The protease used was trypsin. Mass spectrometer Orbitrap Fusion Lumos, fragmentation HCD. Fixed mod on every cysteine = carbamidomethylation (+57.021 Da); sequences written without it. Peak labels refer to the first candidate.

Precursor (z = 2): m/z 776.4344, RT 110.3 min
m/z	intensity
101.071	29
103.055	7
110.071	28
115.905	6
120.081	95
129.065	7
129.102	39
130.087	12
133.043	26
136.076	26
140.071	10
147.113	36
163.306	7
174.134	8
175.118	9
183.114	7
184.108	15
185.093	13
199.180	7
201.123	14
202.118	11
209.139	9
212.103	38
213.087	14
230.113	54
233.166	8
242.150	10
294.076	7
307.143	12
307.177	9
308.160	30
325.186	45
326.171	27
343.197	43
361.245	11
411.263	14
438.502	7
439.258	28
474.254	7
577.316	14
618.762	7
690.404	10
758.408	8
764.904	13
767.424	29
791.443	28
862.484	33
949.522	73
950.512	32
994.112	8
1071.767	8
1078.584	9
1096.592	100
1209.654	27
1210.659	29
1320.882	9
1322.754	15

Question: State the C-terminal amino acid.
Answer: Lysine [K].

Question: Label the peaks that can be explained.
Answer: a1+ 101.071; immonium F 120.081; y1-H2O+ 129.102; y1-NH3+ 130.087; y1+ 147.113; a2+ 202.118; b2-H2O+ 212.103; b2-NH3+ 213.087; b2+ 230.113; b3-H2O+ 325.186; b3-NH3+ 326.171; b3+ 343.197; y3+ 361.245; b4-NH3+ 439.258; y5+ 577.316; y6+ 690.404; prec-H2O++ 767.424; y7+ 791.443; y8+ 862.484; y9+ 949.522; y10-H2O+ 1078.584; y10+ 1096.592; y11+ 1209.654; y11+ isotope 1210.659; y12+ 1322.754

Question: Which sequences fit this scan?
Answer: {"QTLLFSATLTDTLK": 0.99}

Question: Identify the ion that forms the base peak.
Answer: The peak at m/z 1096.592 is the ion y10+, which here means the last 10 residues (FSATLTDTLK), charge 1+.

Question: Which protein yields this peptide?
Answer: Probable ATP-dependent RNA helicase DDX49 (Ddx49, Q4FZF3), residues 181 to 194.

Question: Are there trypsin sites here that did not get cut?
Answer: It has none.

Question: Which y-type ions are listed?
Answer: y1, y3, y5, y6, y7, y8, y9, y10, y11 and y12.